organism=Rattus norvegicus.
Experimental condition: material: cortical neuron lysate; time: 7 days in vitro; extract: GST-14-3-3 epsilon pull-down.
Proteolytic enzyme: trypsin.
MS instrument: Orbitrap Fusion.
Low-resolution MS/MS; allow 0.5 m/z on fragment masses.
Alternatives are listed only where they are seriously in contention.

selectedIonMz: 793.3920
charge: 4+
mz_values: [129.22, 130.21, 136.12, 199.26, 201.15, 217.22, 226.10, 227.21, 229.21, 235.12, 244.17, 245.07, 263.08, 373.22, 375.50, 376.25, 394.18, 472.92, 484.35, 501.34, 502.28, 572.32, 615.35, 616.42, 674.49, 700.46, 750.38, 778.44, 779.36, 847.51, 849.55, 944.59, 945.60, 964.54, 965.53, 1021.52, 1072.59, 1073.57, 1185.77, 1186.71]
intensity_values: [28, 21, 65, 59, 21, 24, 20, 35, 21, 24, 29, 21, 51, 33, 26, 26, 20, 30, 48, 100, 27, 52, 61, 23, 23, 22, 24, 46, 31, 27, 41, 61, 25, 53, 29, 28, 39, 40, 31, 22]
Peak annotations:
501.34: y4
136.12: imm(Y)
944.59: y8
615.35: b5
964.54: b8
572.32: y5
484.35: b4
778.44: b6
849.55: b7
1072.59: y10
1185.77: y11
472.92: y8^2+
965.53: b8 M+1
1021.52: b9
847.51: y7
502.28: y4 M+1
945.60: y8 M+1
750.38: a6
616.42: b5 M+1
674.49: b12-18^2+
700.46: y6
1186.71: y11 M+1
What it could be:
* VRIDMYADGTQDLMMMIIGAPFKAPQEK via the M+1 peak | 0.75
* VRIDMYADGTQ[Deamidated]DLMMMIIGAPFKAPQEK | 0.10
* another sequence or form | 0.15
Either deamidation, or the instrument picked a heavier isotope.